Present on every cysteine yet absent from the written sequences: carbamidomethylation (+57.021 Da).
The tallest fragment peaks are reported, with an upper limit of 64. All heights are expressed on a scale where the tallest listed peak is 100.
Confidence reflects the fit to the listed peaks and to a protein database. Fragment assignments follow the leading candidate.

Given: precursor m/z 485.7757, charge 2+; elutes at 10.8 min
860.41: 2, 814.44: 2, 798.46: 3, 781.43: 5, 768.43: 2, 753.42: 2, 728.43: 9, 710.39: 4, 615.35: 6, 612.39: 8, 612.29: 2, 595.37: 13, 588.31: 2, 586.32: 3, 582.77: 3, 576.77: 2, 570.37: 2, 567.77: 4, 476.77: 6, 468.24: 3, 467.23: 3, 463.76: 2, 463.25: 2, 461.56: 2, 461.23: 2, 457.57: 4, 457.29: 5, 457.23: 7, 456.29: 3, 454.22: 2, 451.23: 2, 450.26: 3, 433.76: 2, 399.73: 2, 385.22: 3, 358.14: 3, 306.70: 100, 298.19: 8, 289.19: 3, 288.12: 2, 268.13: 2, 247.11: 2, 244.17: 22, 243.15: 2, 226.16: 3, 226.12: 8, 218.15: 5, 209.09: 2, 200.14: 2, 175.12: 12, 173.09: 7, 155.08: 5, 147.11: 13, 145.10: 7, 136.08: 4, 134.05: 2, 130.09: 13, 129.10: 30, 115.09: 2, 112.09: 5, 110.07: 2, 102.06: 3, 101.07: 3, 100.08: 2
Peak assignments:
y_5^2	306.70
y_5-17	595.37
y_1	175.12
y_5-17^2	298.19
b_3-18	226.12
y_5	612.39
a_2	145.10
b_2	173.09
p-18^2	476.77
Imm-R-17	112.09
y_7-17	781.43
b_2-18	155.08
y_6-17	710.39
y_8^2	450.26
y_7	798.46
int(TAD)	288.12
y_7^2	399.73
Peptide call: ATADPLRAR
Confidence: strong
Formula: C40H71N15O13 | Intensity explained: 49% | Bonds covered: 4 of 8 | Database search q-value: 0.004

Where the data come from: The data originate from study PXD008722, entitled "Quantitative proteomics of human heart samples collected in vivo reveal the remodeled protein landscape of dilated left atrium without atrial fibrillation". Origin (species): Homo sapiens. The sample: material: right atrium biopsy; clinical group: mitral valve regurgitation; fraction: 8. The peptides come from proteins digested with trypsin. Data were collected with HCD fragmentation on Q Exactive.